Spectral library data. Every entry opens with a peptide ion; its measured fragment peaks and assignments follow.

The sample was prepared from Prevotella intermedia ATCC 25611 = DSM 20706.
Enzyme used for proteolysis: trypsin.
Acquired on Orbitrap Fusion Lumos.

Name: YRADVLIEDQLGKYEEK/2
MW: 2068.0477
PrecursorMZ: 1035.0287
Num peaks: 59
113.427 5
115.453 5
129.102 44 y1-H2O
130.086 6 y1-NH3
136.075 26 immonium Y
142.086 7
142.475 6
144.458 7
145.667 6
147.112 22 y1
175.119 18
186.123 19 int(GK)
191.997 8
228.134 8
231.281 8
243.147 8
258.145 12 y2-H2O
259.162 10
260.087 9
264.460 8
266.840 7
276.155 18 y2
291.341 8
299.172 12 int(QLG)
303.145 10 b2-NH3
387.187 10 y3-H2O
506.235 28 b4
519.251 13
533.592 10
568.261 23 y4
605.301 14 b5
696.354 13 y5
718.390 17 b6
753.378 23 y6
819.444 10
820.816 9
823.931 15 b14-H2O^2
831.469 32 b7
849.619 9
894.437 9
897.961 20
960.513 21 b8
971.493 22
994.530 13 y8
1002.553 100
1026.028 13 parent-H2O^2
1026.528 19 parent-NH3^2
1027.023 29 parent-NH3^2 iso1
1075.542 66 b9
1203.601 23 b10
1248.636 10
1288.685 15 a11
1306.366 9
1316.676 24 b11
1343.727 24
1373.693 22 b12
1390.726 16
1472.773 9
1501.799 25 b13
Estimated probability: 99%